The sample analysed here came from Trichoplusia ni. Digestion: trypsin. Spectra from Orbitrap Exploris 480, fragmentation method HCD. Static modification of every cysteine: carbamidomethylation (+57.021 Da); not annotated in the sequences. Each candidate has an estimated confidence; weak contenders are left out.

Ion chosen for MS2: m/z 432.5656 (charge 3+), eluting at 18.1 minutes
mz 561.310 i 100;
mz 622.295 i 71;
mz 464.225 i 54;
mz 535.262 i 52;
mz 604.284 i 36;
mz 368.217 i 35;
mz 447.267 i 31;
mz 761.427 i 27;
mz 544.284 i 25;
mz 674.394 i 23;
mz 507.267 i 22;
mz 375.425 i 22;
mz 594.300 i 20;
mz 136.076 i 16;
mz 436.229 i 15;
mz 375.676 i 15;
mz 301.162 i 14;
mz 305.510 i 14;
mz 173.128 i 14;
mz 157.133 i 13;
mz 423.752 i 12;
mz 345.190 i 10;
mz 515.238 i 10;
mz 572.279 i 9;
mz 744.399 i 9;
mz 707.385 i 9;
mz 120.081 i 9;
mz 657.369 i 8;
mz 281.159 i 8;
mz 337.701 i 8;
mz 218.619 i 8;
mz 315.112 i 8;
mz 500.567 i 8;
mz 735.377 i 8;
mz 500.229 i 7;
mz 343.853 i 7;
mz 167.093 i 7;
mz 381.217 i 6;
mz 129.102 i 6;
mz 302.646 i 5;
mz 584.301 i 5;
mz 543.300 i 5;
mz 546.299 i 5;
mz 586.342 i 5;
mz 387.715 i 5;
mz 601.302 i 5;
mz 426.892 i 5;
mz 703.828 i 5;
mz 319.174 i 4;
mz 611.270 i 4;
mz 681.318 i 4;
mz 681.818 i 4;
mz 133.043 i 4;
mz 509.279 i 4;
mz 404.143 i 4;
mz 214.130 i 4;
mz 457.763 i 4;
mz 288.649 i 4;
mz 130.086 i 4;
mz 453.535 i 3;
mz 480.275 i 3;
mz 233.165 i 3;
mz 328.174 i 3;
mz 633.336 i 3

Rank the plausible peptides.
RGSYASLNGRSK
Match probability: 99%
Competing matches: none found

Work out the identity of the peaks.
129.102: y1-18; 130.086: y1-17; 136.076: imm(Y); 214.130: b2; 281.159: y5(2+); 301.162: b3; 302.646: b6-18(2+); 328.174: internal-NGR; 337.701: y6(2+); 381.217: y7(2+); 426.892: p-17(3+); 436.229: a4; 447.267: y4; 464.225: b4; 507.267: a5; 535.262: b5; 543.300: y5-18; 544.284: y5-17; 561.310: y5; 594.300: a6; 604.284: b6-18; 622.295: b6; 657.369: y6-17; 674.394: y6; 707.385: a7; 735.377: b7; 744.399: y7-17; 761.427: y7

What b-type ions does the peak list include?
b2, b3, b4, b5, b6 and b7.

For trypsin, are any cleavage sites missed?
Yes; the enzyme missed 2, after R1 and R10.